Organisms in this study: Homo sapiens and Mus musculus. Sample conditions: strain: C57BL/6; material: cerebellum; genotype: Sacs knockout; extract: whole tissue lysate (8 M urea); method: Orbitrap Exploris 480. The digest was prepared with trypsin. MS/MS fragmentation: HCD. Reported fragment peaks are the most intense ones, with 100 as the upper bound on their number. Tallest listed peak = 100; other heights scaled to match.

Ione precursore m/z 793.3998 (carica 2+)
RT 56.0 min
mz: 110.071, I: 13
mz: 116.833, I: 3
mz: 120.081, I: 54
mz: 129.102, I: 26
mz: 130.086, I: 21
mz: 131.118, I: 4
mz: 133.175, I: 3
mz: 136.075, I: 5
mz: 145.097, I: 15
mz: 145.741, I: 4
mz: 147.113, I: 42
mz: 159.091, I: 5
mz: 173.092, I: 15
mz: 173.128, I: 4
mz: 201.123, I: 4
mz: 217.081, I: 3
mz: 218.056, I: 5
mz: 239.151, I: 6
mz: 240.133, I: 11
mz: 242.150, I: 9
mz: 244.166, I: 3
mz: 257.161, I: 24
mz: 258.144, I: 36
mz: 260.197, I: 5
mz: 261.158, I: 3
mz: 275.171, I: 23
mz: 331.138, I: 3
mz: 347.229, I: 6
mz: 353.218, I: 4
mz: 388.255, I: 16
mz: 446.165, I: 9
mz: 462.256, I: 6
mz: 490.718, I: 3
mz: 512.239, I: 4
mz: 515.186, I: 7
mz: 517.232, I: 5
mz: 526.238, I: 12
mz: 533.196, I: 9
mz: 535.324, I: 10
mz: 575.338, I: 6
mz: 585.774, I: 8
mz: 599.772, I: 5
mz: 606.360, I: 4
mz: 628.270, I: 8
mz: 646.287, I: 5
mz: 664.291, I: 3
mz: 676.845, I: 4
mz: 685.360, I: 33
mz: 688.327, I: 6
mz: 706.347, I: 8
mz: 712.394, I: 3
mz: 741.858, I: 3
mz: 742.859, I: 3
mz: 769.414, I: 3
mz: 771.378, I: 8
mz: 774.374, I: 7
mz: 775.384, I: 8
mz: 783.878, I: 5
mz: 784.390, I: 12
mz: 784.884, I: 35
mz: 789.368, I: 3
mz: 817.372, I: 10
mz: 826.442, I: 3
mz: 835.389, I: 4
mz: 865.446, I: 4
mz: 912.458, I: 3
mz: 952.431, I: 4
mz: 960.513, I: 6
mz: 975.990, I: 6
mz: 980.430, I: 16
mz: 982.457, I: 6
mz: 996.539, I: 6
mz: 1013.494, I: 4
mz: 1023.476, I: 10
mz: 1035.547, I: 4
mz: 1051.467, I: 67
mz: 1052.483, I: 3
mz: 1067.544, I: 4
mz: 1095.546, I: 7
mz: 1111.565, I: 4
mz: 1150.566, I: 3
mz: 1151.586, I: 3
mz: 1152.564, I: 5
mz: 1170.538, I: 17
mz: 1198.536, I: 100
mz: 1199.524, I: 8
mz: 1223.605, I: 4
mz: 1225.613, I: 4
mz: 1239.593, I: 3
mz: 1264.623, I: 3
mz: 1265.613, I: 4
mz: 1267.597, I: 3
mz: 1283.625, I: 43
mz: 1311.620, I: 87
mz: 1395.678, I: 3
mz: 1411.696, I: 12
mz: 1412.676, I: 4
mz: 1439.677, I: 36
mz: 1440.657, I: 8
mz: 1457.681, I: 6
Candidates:
#1 TDSIRDEYAFLQK, probability 0.90
PTMs: none
Calculated monoisotopic mass: 1584.7784 Da
Intensity explained: 70%
Bonds covered: 9 of 12
Measured neutral mass: 1584.785 Da
Specificity: one end was not made by the enzyme
Order taken from the database: T1-D2, S3-R5
Fragment ions: 147.11 y1 +K, 275.17 y2 +Q, 388.26 y3 +L, 535.32 y4 +F, 606.36 y5 +A, 1013.49 y8 +DEY, 685.36 y11 2+ +SIR, 217.08 b2 +TD, 688.33 b6, 817.37 b7 +E, 980.43 b8 +Y, 490.72 b8 2+, 1051.47 b9 +A, 526.24 b9 2+, 1198.54 b10 +F, 599.77 b10 2+, 1311.62 b11 +L, 1439.68 b12 +Q, 129.10 y1-H2O, 130.09 y1-NH3, 257.16 y2-H2O, 258.14 y2-NH3, 1151.59 y9-H2O, 1152.56 y9-NH3, 676.85 y11-NH3 2+, 517.23 b9-H2O 2+, 789.37 a7, 952.43 a8, 1023.48 a9, 1170.54 a10, 1283.63 a11, 784.39 prec-H2O 2+, 784.88 prec-NH3 2+, 173.13 internal SI-CO, 201.12 internal SI, 242.15 internal LQ, 261.16 internal FL, 120.08 imm. F, 136.08 imm. Y